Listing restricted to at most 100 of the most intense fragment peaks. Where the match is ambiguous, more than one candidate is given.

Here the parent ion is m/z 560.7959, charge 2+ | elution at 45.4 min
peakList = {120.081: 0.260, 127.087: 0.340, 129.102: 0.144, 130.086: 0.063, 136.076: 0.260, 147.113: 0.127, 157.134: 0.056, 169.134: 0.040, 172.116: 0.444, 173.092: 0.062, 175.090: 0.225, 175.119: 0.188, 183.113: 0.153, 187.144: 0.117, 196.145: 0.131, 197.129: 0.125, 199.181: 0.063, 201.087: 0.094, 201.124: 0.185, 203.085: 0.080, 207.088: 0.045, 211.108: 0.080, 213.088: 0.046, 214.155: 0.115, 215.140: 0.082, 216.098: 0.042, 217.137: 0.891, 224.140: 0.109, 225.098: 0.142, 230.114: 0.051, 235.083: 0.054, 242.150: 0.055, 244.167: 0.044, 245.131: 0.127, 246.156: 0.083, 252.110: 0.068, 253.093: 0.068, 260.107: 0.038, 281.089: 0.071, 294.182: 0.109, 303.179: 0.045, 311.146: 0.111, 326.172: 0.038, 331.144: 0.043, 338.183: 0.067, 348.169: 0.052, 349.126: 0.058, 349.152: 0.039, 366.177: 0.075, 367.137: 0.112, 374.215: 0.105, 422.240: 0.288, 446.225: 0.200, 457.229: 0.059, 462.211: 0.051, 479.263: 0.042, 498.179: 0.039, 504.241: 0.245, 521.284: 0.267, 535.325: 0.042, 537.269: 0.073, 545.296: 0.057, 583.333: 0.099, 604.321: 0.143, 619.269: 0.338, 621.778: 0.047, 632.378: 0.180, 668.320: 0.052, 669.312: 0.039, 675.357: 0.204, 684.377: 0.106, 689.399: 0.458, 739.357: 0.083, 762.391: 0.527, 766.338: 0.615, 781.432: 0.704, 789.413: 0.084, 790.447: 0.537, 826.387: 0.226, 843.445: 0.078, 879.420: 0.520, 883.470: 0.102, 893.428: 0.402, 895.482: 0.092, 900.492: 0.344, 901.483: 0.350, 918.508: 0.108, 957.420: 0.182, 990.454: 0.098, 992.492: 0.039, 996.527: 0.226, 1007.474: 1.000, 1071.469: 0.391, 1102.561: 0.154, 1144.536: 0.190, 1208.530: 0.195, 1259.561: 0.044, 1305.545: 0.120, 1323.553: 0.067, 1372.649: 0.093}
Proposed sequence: AMQTGPLGAFK
Reliability: 99%
Formula: C50H81N13O14S; Calculated monoisotopic mass: 1119.5747 Da; Intensity explained: 20%; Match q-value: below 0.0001; Protein: Sodium-dependent transporter (FUT82_01095, A0AAE6M6N7)
Annotated peaks: 120.081 (imm(F)); 129.102 (y1-H2O); 130.086 (y1-NH3); 147.113 (y1); 175.090 (a2); 203.085 (b2); 294.182 (y2); 331.144 (b3); 422.240 (y4); 535.325 (y5); 632.378 (y6); 689.399 (y7); 790.447 (y8); 900.492 (y9-H2O); 901.483 (y9-NH3); 918.508 (y9)

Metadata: Sample conditions: organism: Treponema phagedenis; material: cell pellet. Digestion was done with trypsin. Instrument = Q Exactive.